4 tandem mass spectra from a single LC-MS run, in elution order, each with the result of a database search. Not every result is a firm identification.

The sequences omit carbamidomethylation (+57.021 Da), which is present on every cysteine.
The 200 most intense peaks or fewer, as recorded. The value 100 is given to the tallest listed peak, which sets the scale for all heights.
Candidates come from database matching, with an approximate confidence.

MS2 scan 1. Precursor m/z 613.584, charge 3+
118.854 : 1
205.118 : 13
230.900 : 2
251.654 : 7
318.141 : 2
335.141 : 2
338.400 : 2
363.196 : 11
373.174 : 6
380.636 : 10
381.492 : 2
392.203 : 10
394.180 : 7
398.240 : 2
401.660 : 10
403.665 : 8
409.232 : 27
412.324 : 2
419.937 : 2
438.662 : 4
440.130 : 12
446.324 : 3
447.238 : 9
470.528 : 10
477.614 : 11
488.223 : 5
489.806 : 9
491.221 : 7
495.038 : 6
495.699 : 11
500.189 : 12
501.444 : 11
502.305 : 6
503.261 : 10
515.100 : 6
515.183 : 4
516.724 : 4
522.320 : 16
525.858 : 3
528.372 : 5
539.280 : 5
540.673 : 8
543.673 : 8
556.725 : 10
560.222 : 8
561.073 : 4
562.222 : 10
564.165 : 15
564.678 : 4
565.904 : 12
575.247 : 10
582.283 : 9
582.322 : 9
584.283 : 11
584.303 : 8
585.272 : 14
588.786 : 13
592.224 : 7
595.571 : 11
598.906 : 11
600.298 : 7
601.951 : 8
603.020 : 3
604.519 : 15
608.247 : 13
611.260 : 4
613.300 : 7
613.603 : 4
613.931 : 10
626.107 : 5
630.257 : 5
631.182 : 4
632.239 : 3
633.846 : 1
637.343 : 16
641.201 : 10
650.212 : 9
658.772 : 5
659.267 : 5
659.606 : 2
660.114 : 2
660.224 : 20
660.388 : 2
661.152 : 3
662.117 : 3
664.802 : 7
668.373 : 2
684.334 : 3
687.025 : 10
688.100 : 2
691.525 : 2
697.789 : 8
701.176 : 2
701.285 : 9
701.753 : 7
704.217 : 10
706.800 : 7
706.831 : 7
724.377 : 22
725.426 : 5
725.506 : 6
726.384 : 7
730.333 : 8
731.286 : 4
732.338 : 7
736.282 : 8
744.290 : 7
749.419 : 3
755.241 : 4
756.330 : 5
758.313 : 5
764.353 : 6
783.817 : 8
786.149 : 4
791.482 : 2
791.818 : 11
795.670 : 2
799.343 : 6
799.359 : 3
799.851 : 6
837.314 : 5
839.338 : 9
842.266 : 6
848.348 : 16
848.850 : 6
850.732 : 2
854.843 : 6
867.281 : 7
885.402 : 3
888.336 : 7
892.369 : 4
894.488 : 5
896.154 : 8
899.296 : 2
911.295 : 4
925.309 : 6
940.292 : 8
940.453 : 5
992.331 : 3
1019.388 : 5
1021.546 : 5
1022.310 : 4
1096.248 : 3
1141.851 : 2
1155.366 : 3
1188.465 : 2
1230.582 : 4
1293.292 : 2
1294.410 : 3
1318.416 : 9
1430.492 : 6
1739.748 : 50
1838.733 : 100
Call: GSS[Phospho]DGRGSDSESDLPHR
ID confidence: tentative
Other contenders: GS[Phospho]SDGRGSDSESDLPHR [tentative]
Measured neutral mass: 1837.730 Da
Assignments (top candidate): 205.118 y3 2+ | 392.203 y3-NH3 | 409.232 y3 | 522.320 y4 | 637.343 y5 | 650.212 b13-H2O 2+ | 706.831 y13 2+ | 724.377 y6 | 764.353 y14 2+ | 783.817 b16-H3PO4 2+ | 839.338 y15-NH3 2+ | 888.336 b10-H3PO4 | 899.296 b9 | 940.453 y8 | 1430.492 b14 | 1838.733 prec

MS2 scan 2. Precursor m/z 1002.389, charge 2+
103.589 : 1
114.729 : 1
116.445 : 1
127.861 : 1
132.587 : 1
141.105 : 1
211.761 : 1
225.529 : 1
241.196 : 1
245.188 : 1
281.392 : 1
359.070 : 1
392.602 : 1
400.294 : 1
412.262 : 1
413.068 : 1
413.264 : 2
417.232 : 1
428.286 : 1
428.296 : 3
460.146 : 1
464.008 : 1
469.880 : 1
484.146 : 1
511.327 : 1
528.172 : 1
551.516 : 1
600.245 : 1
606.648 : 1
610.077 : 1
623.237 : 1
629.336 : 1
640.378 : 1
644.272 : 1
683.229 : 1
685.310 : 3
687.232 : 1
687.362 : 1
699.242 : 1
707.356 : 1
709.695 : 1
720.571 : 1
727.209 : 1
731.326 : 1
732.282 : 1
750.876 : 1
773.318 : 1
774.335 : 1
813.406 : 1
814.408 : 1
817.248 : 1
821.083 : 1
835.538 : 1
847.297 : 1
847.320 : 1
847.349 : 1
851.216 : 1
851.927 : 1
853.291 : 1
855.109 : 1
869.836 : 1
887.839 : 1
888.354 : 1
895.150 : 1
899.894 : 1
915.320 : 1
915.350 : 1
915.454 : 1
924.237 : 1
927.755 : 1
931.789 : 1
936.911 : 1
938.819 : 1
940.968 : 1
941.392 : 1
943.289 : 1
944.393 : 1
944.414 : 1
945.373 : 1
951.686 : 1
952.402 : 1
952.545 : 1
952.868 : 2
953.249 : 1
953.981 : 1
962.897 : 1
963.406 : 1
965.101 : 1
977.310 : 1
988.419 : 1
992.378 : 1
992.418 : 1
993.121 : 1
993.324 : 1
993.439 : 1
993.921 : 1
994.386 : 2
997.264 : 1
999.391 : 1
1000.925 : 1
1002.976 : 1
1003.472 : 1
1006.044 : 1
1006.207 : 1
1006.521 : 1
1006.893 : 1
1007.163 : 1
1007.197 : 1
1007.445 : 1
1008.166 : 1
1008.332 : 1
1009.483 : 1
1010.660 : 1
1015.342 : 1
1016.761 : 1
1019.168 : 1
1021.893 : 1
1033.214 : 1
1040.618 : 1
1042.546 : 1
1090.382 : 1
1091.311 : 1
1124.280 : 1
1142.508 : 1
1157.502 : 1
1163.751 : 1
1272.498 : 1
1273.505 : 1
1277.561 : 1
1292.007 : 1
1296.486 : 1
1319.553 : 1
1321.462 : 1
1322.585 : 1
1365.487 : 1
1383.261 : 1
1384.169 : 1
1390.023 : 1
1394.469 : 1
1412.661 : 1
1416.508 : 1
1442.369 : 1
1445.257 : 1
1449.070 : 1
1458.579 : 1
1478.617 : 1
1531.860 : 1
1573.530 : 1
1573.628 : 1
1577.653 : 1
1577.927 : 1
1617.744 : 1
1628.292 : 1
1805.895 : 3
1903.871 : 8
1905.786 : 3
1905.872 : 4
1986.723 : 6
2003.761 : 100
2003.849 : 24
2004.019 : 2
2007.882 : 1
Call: NDNDSWDY[Phospho]TKPY[Phospho]LGR
ID confidence: speculative
Other contenders: NDNDSWDYT[Phospho]KPY[Phospho]LGR [speculative]; NDNDS[Phospho]WDYTKPY[Phospho]LGR [speculative]
Measured neutral mass: 2002.763 Da
Assignments (top candidate): 528.172 b5-H2O | 685.310 y5 | 773.318 y11 2+ | 813.406 y6 | 847.297 b7 | 887.839 y13 2+ | 915.320 b14 2+ | 945.373 y14 2+ | 1157.502 y8 | 1272.498 y9 | 1273.505 y9 iso1 | 1416.508 b11 | 1458.579 y10 | 2003.761 prec

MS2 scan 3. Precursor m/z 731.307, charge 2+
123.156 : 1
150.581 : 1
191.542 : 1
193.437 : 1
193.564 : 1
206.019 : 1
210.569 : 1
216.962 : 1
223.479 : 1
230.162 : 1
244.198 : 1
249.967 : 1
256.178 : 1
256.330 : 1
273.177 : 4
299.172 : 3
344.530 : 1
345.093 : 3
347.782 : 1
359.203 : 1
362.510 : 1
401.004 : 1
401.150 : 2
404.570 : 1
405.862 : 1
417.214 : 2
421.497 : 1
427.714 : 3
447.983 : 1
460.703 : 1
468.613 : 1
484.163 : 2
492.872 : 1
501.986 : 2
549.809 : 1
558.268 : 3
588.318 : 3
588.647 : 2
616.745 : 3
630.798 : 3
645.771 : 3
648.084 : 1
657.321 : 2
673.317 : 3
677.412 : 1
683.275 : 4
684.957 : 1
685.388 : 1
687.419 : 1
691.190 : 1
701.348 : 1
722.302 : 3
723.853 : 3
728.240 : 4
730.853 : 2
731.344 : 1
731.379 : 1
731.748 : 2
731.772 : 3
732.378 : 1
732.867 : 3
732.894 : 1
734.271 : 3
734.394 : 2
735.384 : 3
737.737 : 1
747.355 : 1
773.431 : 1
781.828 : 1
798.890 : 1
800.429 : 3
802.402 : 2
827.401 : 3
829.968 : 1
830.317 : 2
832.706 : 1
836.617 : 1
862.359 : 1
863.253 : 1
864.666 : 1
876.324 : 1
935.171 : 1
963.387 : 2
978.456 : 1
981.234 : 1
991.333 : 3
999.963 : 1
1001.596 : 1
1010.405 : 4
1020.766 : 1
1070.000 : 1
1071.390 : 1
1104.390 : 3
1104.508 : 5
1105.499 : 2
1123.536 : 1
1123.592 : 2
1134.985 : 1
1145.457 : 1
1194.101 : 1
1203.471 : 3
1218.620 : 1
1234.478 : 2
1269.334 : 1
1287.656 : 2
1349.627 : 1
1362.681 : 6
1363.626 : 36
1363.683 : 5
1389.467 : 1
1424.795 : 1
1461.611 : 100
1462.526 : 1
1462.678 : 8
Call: KMGS[Phospho]DEFDISPR
ID confidence: good
Other contenders: none
PTMs: phosphorylation on S4
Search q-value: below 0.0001
Measured neutral mass: 1460.599 Da
Assignments: 359.203 y3 | 484.163 b4 | 722.302 prec-H2O 2+ | 728.240 b6 | 734.394 y6 | 978.456 y8 | 1104.508 y10-H3PO4 | 1145.457 y9 | 1461.611 prec

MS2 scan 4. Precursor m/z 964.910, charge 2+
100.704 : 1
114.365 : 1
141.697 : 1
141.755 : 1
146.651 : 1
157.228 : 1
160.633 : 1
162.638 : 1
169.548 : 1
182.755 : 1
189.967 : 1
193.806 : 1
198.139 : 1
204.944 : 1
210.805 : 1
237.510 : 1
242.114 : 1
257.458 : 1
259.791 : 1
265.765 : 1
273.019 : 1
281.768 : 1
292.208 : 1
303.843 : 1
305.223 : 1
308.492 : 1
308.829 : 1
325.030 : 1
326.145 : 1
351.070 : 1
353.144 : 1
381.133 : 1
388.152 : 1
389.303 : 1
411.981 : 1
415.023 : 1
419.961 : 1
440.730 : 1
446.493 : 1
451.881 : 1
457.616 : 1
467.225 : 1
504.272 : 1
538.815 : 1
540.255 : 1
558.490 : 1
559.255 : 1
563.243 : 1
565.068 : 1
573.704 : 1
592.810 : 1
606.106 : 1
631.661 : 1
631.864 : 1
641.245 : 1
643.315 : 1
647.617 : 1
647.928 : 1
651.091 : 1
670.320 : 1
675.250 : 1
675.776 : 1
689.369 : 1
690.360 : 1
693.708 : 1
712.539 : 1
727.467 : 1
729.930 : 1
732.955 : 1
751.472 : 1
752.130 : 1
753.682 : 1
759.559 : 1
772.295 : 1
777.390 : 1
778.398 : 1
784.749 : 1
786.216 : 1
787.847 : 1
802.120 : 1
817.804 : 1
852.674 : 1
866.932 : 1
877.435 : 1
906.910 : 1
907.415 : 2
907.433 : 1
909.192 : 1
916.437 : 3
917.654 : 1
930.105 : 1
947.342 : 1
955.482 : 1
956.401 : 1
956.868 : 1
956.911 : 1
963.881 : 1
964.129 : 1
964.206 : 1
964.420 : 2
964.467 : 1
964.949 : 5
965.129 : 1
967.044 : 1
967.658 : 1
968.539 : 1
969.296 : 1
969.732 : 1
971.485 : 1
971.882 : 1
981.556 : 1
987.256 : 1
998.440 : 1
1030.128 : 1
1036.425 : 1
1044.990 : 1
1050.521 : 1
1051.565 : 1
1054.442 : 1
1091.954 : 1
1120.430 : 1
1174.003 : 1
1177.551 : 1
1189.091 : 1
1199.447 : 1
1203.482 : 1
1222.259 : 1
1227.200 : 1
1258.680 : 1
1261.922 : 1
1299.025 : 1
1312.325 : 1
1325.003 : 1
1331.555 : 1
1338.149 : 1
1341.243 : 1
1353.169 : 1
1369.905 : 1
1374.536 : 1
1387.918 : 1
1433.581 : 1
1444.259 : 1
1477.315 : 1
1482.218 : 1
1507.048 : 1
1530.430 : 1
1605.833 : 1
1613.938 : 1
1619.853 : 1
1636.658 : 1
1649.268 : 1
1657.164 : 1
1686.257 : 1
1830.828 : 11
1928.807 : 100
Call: unidentified
Measured neutral mass: 1927.805 Da

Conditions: This sample is of Homo sapiens origin. Lysate digested with EasyPep Mini kit; phosphopeptides enriched with High-Select TiO2 kit; LC-MS/MS. Sample conditions: strain: HEK293T; material: cell lysate; extract: TiO2 phosphopeptide enrichment. Digestion enzyme: trypsin.